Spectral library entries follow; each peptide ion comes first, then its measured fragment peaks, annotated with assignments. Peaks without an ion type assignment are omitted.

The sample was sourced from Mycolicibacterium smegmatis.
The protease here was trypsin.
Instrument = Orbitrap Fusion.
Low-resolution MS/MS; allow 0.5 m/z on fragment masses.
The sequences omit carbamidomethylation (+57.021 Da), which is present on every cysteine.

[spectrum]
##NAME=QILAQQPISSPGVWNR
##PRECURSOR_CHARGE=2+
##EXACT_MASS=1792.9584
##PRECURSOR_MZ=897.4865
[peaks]
1240.69(25) = y(11)
1223.58(13) = y(11)-NH3
1113.57(34) = y(10) isotope
1112.62(100) = y(10)
902.47(15) = y(8)
815.33(12) = y(7)
728.40(20) = y(6)
682.59(19) = b(6)
664.41(9) = b(6)-H2O
554.24(9) = b(5)
536.35(10) = b(5)-H2O
475.18(15) = y(3)
426.27(9) = b(4)
409.23(10) = b(4)-NH3
408.21(9) = b(4)-H2O
355.17(15) = b(3)
338.21(18) = b(3)-NH3
337.19(11) = b(3)-H2O
289.06(8) = y(2)
272.15(8) = y(2)-NH3
242.17(28) = b(2)
224.08(16) = b(2)-H2O
214.19(34) = a(2)
175.14(11) = y(1)
Assignment confidence: 99%